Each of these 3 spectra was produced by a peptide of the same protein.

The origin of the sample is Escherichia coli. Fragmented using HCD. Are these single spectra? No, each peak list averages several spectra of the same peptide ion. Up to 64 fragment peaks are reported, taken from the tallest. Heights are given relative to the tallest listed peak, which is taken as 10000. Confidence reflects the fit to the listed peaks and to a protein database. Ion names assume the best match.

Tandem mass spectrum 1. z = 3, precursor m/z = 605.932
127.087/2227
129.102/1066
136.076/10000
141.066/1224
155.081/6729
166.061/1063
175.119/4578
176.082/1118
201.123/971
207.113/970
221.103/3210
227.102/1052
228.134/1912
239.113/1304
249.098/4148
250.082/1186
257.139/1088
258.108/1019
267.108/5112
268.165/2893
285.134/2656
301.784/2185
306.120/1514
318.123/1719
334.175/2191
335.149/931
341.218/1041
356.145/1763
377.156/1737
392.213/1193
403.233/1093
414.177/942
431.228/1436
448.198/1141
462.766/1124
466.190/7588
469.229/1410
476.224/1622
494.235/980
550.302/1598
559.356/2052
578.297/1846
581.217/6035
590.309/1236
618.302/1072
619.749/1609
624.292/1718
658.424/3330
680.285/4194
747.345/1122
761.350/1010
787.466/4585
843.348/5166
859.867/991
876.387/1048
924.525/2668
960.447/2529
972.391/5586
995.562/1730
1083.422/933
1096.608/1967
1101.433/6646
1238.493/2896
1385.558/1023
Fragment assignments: y1 +R 175.119, y2 +C(cam) 335.149, y3 +M 466.190, y4 +D 581.217, y5 +V 680.285, y6 +Y 843.348, y7 +E 972.391, y8 +E 1101.433, y9 +H 1238.493, y9^2+ 619.749, y10 +F 1385.558, y13^2+ +GLY 859.867, b2 +PG 155.081, b3 +L 268.165, b4 +Y 431.228, b5 +F 578.297, y2-NH3 318.123, y8-H2O 1083.422, a2 127.087, a4 403.233, a5 550.302, int. HE-CO 239.113, int. HE-H2O 249.098, int. FH-CO 257.139, int. HE 267.108, int. FH 285.134, int. GLY 334.175, int. FHE 414.177, int. YFH 448.198, Y immonium 136.076
Call: PGLYFHEEYVDMC(cam)R [0.99]

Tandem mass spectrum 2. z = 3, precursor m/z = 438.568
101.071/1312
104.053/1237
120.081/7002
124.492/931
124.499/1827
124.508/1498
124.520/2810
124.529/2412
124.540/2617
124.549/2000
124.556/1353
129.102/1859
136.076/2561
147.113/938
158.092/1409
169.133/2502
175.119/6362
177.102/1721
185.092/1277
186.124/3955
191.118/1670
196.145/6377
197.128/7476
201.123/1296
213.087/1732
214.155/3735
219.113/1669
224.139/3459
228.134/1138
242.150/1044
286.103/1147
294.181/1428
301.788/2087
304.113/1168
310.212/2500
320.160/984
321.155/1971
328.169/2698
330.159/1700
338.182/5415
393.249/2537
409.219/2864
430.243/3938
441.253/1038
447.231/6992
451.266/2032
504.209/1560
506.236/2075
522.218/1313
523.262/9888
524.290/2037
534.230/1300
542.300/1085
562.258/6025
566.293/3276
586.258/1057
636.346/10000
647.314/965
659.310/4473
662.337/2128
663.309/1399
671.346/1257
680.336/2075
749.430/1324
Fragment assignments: y1 +R 175.119, y4 +GSQ 447.231, y5 +D 562.258, y6 +P 659.310, y6^2+ 330.159, b3 +MPV 328.169, b4 +I 441.253, b5 +T 542.300, y1-NH3 158.092, y6-H2O^2+ 321.155, b5-H2O 524.290, int. PVI 310.212, Q immonium 101.071, M immonium 104.053
Call: MPVITLPDGSQR [0.99]

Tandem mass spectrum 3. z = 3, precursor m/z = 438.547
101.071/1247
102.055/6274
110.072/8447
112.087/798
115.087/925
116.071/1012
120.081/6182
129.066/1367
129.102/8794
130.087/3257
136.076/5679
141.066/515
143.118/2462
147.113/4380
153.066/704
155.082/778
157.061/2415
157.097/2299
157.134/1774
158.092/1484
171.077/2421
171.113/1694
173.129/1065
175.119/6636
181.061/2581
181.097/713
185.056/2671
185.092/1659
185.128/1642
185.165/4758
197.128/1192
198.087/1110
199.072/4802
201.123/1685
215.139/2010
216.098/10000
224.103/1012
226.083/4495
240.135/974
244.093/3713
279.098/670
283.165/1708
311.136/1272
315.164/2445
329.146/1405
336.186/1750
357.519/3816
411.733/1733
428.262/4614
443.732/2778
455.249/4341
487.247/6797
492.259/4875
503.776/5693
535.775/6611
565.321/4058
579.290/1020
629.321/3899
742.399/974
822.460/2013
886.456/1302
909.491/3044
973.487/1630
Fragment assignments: y1 +R 175.119, y4 +GLM(ox) 492.259, y5 +H 629.321, y5^2+ 315.164, y6 +L 742.399, y8 +GS 886.456, y8^2+ 443.732, y9 +S 973.487, y9^2+ 487.247, y10^2+ +P 535.775, y10^3+ 357.519, b2 +NE 244.093, y1-NH3 158.092, y2-NH3^2+ 153.066, y4-CH4SO 428.262, y5-CH4SO 565.321, y5-CH4SO^2+ 283.165, y8-CH4SO 822.460, y8-CH4SO^2+ 411.733, y9-CH4SO 909.491, y9-CH4SO^2+ 455.249, y10-CH4SO^2+ 503.776, b2-H2O 226.083, a2 216.098, int. PSGS 329.146, int. PSGSLH 579.290, E immonium 102.055, H immonium 110.072, R-NH3 immonium 112.087
Call: NEPSGSLHGLM(ox)R [0.99]

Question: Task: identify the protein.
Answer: Threonine--tRNA ligase (thrS, P0A8M3).

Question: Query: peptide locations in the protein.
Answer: MPVITLPDGSQR (1-12), PGLYFHEEYVDMCR (170-183), NEPSGSLHGLMR (364-375).

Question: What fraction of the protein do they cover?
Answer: Of 642 residues, they cover 38 (6%).